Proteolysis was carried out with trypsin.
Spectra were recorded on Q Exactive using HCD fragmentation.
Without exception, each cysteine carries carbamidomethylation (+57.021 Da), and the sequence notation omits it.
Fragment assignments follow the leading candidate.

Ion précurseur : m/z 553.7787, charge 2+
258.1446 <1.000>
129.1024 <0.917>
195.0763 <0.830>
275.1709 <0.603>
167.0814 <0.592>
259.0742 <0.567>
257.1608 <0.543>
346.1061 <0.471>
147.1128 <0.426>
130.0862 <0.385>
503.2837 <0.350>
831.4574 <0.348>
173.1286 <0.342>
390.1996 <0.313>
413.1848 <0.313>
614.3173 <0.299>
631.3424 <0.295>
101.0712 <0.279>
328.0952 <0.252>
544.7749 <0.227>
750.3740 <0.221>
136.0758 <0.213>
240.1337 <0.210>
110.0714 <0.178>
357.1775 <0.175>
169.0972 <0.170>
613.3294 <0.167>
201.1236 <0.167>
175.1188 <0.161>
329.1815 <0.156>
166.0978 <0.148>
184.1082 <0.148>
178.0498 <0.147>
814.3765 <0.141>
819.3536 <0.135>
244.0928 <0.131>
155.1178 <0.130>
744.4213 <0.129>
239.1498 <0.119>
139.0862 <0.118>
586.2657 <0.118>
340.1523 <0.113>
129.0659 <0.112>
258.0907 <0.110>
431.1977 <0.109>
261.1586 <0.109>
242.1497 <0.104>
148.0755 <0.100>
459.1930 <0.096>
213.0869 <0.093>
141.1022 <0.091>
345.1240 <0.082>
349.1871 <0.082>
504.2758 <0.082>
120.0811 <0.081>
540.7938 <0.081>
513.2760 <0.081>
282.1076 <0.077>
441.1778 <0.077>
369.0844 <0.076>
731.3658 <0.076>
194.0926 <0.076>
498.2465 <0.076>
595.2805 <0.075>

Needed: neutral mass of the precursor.
Neutral mass: 1105.543 Da; formula: (m/z − 1.00728) × 2.

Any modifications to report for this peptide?
Yes, namely oxidation on M2.

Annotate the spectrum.
147.1128 y1 +K, 275.1709 y2 +Q, 390.1996 y3 +D, 503.2837 y4 +L, 631.3424 y5 +Q, 744.4213 y6 +I, 831.4574 y7 +S, 129.1024 y1-H2O, 130.0862 y1-NH3, 257.1608 y2-H2O, 258.1446 y2-NH3, 613.3294 y5-H2O, 614.3173 y5-NH3, 258.0907 b2-H2O, 259.0742 b2-NH3, 345.1240 b3-H2O, 346.1061 b3-NH3, 459.1930 b4-NH3, 586.2657 b5-H2O, 814.3765 b7-H2O, 101.0712 a1, 544.7749 precursor-H2O++, 173.1286 int. SI-CO, 201.1236 int. SI, 242.1497 int. IQ, 244.0928 int. DQ, 329.1815 int. SIQ, 357.1775 int. QLD

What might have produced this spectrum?
QM(ox)SIQLDQK
Match probability: 0.99

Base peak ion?
At m/z 258.1446: y2-NH3, corresponding to the last 2 residues (QK), charge 1+ after loss of ammonia.